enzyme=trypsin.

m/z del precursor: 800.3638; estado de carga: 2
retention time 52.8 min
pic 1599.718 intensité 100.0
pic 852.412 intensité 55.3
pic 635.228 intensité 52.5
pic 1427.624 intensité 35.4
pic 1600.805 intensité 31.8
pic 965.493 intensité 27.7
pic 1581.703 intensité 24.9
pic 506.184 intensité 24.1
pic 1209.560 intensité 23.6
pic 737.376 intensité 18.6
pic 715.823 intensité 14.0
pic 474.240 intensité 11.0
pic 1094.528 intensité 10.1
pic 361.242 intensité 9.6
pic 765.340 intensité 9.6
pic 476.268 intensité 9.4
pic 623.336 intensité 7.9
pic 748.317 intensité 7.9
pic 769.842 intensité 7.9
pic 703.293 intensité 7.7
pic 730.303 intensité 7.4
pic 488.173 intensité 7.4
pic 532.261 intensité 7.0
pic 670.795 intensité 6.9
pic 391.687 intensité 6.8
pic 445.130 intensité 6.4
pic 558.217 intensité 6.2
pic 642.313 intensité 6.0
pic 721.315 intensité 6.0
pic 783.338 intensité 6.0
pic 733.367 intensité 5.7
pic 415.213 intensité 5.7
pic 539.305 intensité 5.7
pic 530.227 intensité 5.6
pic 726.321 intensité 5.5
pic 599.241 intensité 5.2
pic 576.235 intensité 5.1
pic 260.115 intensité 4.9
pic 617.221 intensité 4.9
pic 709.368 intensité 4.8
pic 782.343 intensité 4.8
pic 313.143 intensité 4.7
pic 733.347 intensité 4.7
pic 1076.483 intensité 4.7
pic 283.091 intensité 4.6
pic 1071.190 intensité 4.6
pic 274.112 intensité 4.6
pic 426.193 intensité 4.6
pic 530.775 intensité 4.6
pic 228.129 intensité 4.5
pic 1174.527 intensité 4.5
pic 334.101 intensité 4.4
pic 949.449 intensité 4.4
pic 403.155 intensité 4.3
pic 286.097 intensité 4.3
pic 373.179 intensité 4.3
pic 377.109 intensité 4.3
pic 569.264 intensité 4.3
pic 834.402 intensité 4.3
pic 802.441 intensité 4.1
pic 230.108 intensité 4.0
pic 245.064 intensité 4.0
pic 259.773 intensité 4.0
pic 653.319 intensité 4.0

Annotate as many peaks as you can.
361.242: y3+
474.240: y8-H2O++
476.268: y4+
488.173: b5-H2O+
506.184: b5+
617.221: b6-H2O+
623.336: y5+
635.228: b6+
670.795: y11++
730.303: b7-H2O+
737.376: y6+
748.317: b7+
834.402: y7-H2O+
852.412: y7+
965.493: y8+
1094.528: y9+
1209.560: y10+
1427.624: y12+
1599.718: parent+

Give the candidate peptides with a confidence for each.
* ATSMDEIDNFDTLK | 0.99

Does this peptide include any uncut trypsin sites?
No missed cleavages.

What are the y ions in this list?
y3, y4, y5, y6, y7, y8, y9, y10, y11 and y12.

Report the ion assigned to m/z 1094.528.
Peak m/z 1094.528 -> y9+: the last 9 residues (EIDNFDTLK), charge 1+.

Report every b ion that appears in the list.
b5, b6 and b7.